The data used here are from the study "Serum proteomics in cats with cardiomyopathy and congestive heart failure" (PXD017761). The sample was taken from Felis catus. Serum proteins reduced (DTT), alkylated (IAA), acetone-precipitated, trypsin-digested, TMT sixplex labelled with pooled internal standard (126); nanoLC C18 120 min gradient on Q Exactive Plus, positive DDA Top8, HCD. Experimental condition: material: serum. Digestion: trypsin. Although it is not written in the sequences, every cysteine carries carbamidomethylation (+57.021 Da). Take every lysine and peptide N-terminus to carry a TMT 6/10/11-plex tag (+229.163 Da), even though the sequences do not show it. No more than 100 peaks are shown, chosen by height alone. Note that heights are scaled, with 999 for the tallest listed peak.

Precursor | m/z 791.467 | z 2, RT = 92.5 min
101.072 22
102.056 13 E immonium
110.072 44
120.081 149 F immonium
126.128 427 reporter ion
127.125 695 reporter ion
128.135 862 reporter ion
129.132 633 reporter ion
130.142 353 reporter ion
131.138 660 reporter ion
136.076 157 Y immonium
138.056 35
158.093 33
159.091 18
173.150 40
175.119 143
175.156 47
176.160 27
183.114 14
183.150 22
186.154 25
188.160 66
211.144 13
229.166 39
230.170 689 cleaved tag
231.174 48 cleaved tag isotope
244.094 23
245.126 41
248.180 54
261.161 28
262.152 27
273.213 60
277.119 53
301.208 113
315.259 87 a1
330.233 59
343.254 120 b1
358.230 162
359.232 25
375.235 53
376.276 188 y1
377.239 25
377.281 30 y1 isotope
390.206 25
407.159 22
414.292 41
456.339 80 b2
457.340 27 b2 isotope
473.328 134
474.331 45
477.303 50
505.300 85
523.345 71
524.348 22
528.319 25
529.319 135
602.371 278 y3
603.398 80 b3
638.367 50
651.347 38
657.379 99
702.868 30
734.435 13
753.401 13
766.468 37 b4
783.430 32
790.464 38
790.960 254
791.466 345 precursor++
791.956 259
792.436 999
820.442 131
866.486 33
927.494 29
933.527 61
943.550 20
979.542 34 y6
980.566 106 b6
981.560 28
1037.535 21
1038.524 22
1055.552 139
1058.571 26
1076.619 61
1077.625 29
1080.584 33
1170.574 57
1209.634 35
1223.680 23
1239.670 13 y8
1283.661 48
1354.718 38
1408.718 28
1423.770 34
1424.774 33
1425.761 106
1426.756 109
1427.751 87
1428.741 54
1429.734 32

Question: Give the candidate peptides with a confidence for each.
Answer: ILFYVDPEK [almost certain]
Further peaks fit a co-eluting peptide: AIDQYIFELSR/2 at m/z 792.44, with y1 (175.119); y2 (262.152); y3 (375.235); b2 (414.292); b3 (529.319); y5 (651.347); b4 (657.379); b5 (820.442); y7 (927.494); b6 (933.527); y8 (1055.552); y9 (1170.574); b8 (1209.634); y10 (1283.661)